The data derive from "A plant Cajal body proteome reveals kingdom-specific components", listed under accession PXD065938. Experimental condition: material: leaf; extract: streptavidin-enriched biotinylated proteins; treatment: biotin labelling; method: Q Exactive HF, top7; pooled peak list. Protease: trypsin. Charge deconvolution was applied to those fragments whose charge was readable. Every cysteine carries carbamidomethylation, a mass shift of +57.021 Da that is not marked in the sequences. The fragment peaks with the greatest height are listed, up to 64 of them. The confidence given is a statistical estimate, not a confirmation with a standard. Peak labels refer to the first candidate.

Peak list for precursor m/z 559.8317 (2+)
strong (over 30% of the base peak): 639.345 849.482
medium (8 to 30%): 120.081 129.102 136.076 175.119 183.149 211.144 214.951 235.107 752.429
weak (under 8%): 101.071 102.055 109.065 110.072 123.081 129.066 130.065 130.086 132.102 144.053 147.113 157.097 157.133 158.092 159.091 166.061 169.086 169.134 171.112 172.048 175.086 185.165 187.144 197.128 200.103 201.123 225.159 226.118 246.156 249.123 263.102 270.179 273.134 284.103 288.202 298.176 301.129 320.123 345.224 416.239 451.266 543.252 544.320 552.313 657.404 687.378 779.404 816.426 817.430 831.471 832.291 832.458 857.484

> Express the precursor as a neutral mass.
Multiplying (m/z − 1.00728) by 2 gives a neutral mass of 1117.649 Da.

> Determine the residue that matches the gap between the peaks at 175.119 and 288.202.
It works out to 113.083, which fits leucine or isoleucine (L/I) (residue mass 113.084).

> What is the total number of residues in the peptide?
It contains 10 residues.

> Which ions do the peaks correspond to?
175.119 = y1+; 288.202 = y2+; 451.266 = y3+; 552.313 = y4+; 639.345 = y5+; 752.429 = y6+; 849.482 = y7+; 157.097 = b2+; 270.179 = b3+; 158.092 = y1-NH3+; 832.458 = y7-NH3+; 416.239 = y7-H2O++; 129.102 = a2+; 183.149 = internal IP-CO; 201.123 = internal LS; 211.144 = internal IP; 298.176 = internal PLS; 136.076 = imm Y

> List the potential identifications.
GVIPLSTYLR
Probability correct: 0.99